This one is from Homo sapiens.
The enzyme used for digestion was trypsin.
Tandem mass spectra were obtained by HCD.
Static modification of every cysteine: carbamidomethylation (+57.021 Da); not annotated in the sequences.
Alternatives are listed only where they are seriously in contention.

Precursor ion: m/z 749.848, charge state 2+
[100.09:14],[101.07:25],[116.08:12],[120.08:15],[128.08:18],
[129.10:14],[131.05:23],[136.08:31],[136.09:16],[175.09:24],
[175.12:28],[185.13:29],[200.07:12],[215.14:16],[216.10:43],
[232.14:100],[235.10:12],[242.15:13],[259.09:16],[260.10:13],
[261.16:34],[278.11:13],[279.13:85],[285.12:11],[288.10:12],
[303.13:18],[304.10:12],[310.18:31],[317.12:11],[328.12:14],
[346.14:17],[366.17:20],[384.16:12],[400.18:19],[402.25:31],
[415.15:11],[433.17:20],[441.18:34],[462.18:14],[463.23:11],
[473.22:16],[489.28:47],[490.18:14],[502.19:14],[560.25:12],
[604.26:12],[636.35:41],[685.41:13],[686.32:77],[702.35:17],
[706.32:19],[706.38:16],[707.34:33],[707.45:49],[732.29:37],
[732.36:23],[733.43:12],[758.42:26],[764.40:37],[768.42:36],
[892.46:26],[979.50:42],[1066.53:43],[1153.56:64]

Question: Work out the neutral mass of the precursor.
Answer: Result 1497.681 Da; calc: (m/z − 1.00728) × 2.

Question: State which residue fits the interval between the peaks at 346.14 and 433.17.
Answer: The spacing comes out at 87.03. That corresponds to serine (S), residue mass 87.03.

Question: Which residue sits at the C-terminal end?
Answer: It is arginine (R).

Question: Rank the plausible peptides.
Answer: {"[Carbamyl]-SSQSSSQQFSGIGR": 0.99}

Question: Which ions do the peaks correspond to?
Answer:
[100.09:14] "unassigned",[101.07:25] "imm(Q)",[116.08:12] "unassigned",[120.08:15] "imm(F)",[128.08:18] "unassigned",
[129.10:14] "unassigned",[131.05:23] "b1",[136.08:31] "unassigned",[136.09:16] "unassigned",[175.09:24] "unassigned",
[175.12:28] "y1",[185.13:29] "unassigned",[200.07:12] "b2-H2O",[215.14:16] "unassigned",[216.10:43] "unassigned",
[232.14:100] "y2",[235.10:12] "unassigned",[242.15:13] "unassigned",[259.09:16] "unassigned",[260.10:13] "unassigned",
[261.16:34] "unassigned",[278.11:13] "unassigned",[279.13:85] "unassigned",[285.12:11] "int SQS-H2O",[288.10:12] "unassigned",
[303.13:18] "int SQS",[304.10:12] "unassigned",[310.18:31] "unassigned",[317.12:11] "unassigned",[328.12:14] "b3-H2O",
[346.14:17] "b3",[366.17:20] "unassigned",[384.16:12] "unassigned",[400.18:19] "unassigned",[402.25:31] "y4",
[415.15:11] "b4-H2O",[433.17:20] "b4",[441.18:34] "unassigned",[462.18:14] "unassigned",[463.23:11] "unassigned",
[473.22:16] "unassigned",[489.28:47] "y5",[490.18:14] "unassigned",[502.19:14] "b5-H2O",[560.25:12] "unassigned",
[604.26:12] "unassigned",[636.35:41] "y6",[685.41:13] "unassigned",[686.32:77] "unassigned",[702.35:17] "unassigned",
[706.32:19] "unassigned",[706.38:16] "unassigned",[707.34:33] "unassigned",[707.45:49] "unassigned",[732.29:37] "unassigned",
[732.36:23] "unassigned",[733.43:12] "unassigned",[758.42:26] "unassigned",[764.40:37] "y7",[768.42:36] "unassigned",
[892.46:26] "y8",[979.50:42] "y9",[1066.53:43] "y10",[1153.56:64] "y11"

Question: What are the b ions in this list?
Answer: b1, b3 and b4.

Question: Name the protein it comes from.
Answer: Probable ATP-dependent RNA helicase DDX17 (DDX17, Q92841), residues 671 to 684.

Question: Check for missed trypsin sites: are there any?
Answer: Missed cleavages: none.

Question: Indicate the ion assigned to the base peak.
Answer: The peak at m/z 232.14 comes from y2, that is, the last 2 residues (GR), charge 1+.